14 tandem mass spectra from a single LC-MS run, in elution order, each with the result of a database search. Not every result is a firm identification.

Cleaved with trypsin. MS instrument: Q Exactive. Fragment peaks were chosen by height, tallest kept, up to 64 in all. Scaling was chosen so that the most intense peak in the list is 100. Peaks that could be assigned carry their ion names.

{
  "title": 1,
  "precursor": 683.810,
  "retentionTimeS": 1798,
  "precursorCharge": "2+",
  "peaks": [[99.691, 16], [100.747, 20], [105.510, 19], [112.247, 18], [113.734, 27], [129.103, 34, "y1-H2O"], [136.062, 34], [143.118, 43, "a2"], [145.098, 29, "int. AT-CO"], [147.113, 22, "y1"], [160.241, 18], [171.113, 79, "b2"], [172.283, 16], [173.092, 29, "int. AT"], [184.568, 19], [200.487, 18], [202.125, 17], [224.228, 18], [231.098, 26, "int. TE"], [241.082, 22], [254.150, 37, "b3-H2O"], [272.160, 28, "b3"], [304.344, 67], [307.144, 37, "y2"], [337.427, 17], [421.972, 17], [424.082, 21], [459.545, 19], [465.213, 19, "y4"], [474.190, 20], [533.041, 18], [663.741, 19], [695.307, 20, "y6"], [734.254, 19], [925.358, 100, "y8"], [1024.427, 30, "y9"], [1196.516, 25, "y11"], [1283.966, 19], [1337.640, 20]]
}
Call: VATAVDDTESAC(+57.02)K
ID confidence: 0.99
Molecular formula: C54H91N15O24S; Explained intensity: 52%

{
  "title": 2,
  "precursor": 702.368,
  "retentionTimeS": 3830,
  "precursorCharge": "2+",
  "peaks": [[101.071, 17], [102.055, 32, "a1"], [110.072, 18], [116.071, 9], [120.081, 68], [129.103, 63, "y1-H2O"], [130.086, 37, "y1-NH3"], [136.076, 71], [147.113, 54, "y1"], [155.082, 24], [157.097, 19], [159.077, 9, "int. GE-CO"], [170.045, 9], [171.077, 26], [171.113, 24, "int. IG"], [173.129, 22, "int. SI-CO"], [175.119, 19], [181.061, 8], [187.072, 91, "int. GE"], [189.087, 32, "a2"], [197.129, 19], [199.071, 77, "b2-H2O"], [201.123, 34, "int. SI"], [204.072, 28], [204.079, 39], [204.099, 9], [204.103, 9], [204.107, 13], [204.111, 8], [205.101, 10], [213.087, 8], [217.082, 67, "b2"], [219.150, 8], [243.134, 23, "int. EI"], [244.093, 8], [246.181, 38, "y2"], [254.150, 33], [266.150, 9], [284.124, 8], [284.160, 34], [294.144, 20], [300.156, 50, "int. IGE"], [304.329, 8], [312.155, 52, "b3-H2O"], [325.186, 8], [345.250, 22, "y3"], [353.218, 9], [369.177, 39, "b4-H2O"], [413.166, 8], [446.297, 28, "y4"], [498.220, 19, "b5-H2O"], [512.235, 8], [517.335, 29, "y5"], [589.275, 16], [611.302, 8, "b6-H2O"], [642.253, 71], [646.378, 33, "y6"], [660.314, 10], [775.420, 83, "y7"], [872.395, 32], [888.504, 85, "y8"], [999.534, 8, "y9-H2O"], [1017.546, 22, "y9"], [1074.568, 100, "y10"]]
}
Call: ESIGEIEEATVVK
ID confidence: 0.99
Molecular formula: C60H102N14O24; Explained intensity: 62%

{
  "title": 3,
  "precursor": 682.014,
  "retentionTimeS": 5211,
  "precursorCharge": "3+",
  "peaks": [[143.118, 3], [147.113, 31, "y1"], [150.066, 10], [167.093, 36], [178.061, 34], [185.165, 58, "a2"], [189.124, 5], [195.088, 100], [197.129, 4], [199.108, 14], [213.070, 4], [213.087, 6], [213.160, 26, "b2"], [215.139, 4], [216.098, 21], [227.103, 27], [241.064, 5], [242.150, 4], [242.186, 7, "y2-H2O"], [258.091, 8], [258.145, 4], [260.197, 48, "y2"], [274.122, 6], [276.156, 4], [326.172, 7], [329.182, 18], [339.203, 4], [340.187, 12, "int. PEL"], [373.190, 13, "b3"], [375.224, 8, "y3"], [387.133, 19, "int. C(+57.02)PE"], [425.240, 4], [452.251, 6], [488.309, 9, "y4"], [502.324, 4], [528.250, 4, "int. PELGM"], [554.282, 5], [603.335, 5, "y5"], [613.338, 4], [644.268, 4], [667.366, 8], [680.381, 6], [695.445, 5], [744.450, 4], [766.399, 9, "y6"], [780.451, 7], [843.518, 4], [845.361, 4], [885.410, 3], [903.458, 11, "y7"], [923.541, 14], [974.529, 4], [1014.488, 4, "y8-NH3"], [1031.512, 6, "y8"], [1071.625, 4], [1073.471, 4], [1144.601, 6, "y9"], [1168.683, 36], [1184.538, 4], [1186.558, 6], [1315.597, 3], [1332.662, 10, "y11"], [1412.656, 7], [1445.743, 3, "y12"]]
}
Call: VLC(+57.02)PELGMLQHYDIN(+0.98)LK
ID confidence: 0.99
Molecular formula: C91H146N22O27S2; Explained intensity: 38%

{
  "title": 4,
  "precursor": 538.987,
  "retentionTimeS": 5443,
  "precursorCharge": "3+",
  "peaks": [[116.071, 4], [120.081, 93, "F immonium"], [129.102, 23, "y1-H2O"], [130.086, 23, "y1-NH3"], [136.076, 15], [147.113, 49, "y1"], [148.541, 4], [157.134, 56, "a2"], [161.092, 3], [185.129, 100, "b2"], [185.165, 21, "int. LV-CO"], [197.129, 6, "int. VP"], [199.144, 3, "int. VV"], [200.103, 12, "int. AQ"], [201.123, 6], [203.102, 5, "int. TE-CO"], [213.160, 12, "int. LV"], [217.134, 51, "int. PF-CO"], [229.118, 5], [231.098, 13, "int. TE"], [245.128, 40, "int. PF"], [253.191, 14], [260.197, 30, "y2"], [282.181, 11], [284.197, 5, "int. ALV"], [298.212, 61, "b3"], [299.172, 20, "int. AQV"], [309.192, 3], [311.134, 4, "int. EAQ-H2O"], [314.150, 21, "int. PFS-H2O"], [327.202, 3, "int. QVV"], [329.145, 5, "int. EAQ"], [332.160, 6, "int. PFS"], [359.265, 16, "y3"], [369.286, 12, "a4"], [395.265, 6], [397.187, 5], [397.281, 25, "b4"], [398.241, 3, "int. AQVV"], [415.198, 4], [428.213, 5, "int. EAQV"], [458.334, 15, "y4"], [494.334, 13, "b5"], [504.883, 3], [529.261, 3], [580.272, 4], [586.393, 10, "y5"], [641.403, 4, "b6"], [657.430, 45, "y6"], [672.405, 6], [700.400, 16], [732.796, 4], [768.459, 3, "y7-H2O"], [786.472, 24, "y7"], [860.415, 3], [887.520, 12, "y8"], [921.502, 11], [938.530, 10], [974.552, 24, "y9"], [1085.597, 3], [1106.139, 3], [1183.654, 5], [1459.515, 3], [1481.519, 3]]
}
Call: IALVPFSTEAQVVLK
ID confidence: 0.75

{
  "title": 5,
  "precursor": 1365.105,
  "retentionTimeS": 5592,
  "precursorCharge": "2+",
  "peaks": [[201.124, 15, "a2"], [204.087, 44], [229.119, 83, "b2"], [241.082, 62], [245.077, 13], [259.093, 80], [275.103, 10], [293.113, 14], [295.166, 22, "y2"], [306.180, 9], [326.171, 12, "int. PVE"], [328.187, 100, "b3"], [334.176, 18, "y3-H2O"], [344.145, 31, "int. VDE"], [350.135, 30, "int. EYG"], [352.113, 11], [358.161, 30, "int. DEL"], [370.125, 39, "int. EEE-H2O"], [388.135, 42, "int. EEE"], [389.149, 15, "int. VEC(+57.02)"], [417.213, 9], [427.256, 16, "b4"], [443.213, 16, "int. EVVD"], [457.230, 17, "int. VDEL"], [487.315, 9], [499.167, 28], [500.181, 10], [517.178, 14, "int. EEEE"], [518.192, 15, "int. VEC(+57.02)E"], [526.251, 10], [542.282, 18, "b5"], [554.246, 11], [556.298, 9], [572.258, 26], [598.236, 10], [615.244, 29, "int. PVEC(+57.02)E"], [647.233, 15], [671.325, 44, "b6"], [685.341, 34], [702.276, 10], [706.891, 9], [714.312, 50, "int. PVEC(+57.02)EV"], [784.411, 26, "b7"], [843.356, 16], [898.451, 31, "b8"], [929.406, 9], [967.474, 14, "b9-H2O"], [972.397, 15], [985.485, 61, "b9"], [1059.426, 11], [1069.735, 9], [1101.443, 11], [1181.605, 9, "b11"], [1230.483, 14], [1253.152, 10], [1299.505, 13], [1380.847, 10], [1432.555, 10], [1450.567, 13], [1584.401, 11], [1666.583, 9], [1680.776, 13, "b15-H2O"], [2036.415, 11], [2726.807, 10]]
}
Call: VEVVDELNSPVEC(+57.02)EVEEEEYGIY
ID confidence: 0.90
Molecular formula: C118H177N25O47S; Explained intensity: 57%

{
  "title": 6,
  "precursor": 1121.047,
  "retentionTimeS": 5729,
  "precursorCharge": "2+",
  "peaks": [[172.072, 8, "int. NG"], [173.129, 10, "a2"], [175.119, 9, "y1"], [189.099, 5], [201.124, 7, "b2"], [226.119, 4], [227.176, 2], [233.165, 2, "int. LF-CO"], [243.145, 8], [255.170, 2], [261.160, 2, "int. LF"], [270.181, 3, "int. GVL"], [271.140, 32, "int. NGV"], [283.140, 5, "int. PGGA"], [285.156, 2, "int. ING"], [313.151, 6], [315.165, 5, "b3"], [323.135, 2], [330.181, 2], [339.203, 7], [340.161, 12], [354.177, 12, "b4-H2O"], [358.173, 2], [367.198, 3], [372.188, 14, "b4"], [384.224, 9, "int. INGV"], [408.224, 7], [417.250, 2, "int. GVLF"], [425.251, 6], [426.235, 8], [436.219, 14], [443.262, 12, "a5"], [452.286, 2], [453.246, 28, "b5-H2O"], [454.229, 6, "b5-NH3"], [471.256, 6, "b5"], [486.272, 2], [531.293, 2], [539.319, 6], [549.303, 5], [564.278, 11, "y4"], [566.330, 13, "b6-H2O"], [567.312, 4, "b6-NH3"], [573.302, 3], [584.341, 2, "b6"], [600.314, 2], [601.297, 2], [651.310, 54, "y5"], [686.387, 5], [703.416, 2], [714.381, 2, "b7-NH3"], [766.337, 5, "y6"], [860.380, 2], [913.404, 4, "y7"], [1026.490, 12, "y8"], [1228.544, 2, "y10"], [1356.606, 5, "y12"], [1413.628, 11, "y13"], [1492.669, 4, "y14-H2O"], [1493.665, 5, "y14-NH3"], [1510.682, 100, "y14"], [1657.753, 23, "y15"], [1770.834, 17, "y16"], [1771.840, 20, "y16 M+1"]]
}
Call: SINGVLFPGGASDLFDSPYER
ID confidence: 0.99
Molecular formula: C101H149N25O33; Explained intensity: 79%

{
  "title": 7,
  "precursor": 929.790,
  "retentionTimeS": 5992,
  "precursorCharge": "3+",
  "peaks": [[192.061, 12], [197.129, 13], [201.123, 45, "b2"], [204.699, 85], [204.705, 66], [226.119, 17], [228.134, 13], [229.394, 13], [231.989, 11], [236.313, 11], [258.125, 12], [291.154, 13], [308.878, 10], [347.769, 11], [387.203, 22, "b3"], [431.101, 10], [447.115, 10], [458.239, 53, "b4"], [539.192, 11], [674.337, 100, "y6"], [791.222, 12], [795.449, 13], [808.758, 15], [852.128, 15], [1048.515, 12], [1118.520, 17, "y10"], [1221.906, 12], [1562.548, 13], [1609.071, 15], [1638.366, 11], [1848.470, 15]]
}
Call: SIWAFGPDNSGPNILVDDTLPSEVDK as its M+1 isotope
ID confidence: 0.60

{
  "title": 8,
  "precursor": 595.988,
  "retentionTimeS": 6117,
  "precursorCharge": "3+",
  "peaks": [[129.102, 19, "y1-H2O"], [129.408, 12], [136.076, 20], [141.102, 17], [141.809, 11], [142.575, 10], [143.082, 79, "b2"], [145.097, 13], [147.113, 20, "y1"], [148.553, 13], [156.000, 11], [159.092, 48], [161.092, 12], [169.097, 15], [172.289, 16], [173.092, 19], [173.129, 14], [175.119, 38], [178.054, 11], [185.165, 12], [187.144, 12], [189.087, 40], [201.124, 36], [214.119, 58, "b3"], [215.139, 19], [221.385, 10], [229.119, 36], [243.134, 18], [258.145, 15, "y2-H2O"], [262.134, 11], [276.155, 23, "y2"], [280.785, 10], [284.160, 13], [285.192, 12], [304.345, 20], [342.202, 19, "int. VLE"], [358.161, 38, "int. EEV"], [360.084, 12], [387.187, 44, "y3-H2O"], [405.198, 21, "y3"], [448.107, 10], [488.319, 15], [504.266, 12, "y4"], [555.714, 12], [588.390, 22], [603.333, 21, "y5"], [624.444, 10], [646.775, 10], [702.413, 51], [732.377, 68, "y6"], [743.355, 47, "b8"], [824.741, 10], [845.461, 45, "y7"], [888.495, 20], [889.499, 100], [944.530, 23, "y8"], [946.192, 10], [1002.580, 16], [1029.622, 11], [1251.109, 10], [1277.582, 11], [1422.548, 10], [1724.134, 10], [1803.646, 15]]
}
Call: AAAVTAEEVVLEVVEEK
ID confidence: 0.99
Molecular formula: C78H132N18O29; Explained intensity: 38%

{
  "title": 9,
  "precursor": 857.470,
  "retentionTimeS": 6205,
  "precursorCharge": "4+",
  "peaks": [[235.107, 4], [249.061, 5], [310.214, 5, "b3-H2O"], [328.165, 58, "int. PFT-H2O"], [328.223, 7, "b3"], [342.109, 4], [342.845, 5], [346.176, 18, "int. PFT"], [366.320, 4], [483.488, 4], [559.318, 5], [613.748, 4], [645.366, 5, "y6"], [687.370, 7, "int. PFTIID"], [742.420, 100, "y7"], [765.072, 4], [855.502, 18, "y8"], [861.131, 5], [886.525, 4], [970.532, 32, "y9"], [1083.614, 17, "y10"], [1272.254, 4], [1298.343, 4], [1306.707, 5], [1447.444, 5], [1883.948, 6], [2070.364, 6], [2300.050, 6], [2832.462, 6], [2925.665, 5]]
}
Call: LITETLTDNLRLEGEGGAPFTIIDLPATNIAR as its M+2 isotope
ID confidence: 0.60

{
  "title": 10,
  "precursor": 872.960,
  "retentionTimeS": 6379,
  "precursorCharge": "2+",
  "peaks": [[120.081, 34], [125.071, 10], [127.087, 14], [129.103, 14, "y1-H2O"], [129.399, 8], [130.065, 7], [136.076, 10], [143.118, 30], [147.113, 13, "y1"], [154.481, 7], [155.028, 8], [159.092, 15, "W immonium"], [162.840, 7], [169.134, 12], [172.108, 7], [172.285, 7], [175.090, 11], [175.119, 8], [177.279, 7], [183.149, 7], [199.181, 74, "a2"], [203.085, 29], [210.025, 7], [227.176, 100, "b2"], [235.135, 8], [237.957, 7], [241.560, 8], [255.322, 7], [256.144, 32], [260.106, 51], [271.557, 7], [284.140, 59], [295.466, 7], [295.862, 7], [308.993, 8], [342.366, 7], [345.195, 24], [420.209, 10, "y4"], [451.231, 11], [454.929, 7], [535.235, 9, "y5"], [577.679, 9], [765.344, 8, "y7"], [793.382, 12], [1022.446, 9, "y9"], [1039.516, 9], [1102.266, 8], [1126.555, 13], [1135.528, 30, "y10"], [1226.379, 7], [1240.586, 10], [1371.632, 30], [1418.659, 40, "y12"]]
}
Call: LLVPWLQEMVDSDAK as its M+1 isotope
ID confidence: 0.90
Molecular formula: C79H126N18O24S; Explained intensity: 36%

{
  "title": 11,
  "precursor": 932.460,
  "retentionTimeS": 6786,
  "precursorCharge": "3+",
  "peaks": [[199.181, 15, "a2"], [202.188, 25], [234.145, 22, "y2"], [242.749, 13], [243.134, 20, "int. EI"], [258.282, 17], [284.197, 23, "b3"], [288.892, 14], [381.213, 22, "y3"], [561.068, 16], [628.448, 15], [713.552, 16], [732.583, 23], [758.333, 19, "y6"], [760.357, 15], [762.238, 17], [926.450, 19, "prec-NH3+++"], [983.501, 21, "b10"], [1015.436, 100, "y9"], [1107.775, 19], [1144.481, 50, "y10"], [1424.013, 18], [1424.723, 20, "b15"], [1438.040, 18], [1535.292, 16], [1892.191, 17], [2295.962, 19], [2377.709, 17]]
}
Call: LLGSPSGEIEVVDAGLLEGAEDDFFSK as its M+1 isotope
ID confidence: 0.90
Molecular formula: C124H192N28O45; Explained intensity: 53%

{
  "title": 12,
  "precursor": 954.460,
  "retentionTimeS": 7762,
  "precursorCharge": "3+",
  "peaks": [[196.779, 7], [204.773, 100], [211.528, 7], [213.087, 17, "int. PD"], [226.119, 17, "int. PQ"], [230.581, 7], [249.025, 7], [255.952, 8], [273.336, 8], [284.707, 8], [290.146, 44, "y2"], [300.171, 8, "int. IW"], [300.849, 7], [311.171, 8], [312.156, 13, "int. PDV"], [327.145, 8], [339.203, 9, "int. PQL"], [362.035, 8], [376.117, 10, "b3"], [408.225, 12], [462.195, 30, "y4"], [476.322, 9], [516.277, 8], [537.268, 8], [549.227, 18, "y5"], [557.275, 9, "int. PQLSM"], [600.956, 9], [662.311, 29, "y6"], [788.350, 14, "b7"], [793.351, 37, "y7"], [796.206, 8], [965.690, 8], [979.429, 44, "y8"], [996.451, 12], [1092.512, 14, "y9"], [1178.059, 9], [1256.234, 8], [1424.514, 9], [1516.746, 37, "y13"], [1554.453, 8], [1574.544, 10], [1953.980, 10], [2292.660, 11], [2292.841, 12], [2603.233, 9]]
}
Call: MEDLAVEPQLSMPDVIIWMISGDDR as its M+1 isotope
ID confidence: 0.90
Molecular formula: C124H198N30O41S3; Explained intensity: 51%

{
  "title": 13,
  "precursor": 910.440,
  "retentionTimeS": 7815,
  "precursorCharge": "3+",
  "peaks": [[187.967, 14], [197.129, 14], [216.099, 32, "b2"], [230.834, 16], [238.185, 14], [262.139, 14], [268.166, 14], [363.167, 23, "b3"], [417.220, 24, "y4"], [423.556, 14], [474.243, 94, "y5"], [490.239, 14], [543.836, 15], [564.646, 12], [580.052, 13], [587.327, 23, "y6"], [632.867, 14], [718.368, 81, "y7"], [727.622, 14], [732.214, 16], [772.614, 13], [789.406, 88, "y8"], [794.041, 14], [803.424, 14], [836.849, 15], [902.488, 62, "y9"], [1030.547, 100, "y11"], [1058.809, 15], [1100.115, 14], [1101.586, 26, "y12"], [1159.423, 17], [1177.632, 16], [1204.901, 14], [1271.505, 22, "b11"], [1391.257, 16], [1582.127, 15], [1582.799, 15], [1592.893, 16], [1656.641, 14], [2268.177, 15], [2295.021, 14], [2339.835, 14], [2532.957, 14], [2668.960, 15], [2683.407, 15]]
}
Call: TNFSGDEYEDLLTAAAGALAMLGGGQR as its M+1 isotope
ID confidence: 0.90
Molecular formula: C116H182N32O42S; Explained intensity: 54%

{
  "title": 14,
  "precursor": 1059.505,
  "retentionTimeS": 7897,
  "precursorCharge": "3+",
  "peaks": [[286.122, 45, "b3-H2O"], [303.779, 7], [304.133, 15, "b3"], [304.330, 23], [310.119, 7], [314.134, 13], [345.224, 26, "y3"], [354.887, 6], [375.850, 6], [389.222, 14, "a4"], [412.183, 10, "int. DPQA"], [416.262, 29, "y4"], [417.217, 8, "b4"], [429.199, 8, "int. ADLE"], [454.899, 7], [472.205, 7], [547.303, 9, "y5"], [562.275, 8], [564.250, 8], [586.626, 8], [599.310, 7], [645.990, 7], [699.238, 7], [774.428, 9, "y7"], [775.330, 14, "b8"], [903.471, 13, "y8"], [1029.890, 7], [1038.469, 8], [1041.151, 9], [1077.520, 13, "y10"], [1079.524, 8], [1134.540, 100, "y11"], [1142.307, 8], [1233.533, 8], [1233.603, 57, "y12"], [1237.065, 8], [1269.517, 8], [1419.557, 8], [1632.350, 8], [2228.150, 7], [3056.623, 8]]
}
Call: ATMIGADDPQADLEATETLVGCAENLMAAVR
ID confidence: 0.90
Molecular formula: C131H218N36O49S3; Explained intensity: 63%